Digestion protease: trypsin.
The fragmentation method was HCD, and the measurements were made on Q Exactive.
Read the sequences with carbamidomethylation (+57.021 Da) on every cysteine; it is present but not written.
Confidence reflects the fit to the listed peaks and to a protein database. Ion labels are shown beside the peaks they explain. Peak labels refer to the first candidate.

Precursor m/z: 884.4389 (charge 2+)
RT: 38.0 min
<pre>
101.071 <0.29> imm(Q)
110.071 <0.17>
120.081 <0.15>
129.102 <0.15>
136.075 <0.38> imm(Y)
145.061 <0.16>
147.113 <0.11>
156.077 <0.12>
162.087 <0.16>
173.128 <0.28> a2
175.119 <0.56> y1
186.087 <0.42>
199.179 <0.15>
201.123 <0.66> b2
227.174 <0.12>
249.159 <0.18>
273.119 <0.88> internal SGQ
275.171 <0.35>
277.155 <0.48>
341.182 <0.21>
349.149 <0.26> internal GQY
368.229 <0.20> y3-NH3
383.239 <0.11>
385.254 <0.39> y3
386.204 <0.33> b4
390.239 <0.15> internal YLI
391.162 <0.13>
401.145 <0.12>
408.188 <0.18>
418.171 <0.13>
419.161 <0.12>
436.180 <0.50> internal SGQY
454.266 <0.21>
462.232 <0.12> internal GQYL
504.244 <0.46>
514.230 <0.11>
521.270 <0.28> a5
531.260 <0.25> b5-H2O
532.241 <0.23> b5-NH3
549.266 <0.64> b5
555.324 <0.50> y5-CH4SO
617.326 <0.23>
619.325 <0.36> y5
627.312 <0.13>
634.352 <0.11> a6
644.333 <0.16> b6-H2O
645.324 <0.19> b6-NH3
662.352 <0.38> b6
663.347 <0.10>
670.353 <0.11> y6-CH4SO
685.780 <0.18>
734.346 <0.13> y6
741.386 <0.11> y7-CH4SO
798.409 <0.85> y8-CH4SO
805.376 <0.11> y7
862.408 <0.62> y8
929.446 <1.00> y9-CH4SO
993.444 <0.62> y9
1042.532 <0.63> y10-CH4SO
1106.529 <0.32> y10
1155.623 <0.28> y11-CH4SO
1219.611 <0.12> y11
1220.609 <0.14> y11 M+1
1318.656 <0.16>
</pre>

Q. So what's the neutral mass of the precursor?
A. Take the m/z, subtract 1.00728, multiply what remains by 2, and you get 1766.863 Da.

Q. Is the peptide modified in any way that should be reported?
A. Modified: yes (oxidation on M13).

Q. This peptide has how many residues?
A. 16 residues.

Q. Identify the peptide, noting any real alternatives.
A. ISGQYLIMGADSM(ox)PIR
Probability: 99%

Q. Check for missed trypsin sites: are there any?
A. No, none.